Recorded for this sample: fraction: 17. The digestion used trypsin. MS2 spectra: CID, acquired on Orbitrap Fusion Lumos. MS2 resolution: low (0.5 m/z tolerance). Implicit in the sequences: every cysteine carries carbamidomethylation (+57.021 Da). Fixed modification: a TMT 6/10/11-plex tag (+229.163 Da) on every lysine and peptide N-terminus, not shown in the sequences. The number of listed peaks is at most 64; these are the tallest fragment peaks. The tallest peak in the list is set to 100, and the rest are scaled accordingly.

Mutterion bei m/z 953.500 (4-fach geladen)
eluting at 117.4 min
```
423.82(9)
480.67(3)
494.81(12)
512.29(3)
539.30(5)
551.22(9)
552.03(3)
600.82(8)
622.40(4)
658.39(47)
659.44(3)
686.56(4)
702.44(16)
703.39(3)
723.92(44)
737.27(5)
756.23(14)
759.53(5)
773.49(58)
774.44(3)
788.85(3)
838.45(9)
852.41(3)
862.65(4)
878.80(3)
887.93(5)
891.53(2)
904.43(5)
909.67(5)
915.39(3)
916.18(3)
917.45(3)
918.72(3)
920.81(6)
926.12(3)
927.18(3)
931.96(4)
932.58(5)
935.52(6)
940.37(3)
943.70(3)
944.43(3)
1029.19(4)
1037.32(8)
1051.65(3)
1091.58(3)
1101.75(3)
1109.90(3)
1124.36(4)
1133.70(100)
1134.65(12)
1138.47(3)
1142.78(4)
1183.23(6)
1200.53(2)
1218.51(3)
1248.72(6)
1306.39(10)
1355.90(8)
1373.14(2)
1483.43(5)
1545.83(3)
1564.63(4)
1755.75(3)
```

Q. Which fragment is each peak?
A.
* 423.82 = b4(2+)
* 494.81 = b6(2+)
* 539.30 = y5
* 551.22 = b7(2+)
* 600.82 = b8(2+)
* 658.39 = b9(2+)
* 702.44 = y6
* 723.92 = b10(2+) or y17(3+)
* 756.23 = y18(3+)
* 773.49 = b11(2+)
* 904.43 = y8
* 917.45 = b5
* 1029.19 = b14(2+)
* 1051.65 = y9
* 1101.75 = b7
* 1133.70 = y18(2+)
* 1138.47 = y10
* 1183.23 = y19(2+)
* 1200.53 = b8
* 1248.72 = y20(2+)
* 1306.39 = y21(2+)
* 1355.90 = y22(2+)
* 1483.43 = y25(2+)
* 1545.83 = b11

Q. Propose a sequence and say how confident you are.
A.
  KSGDAAIVDMVPGKPMCVESFSDYPPLGR, probability 99%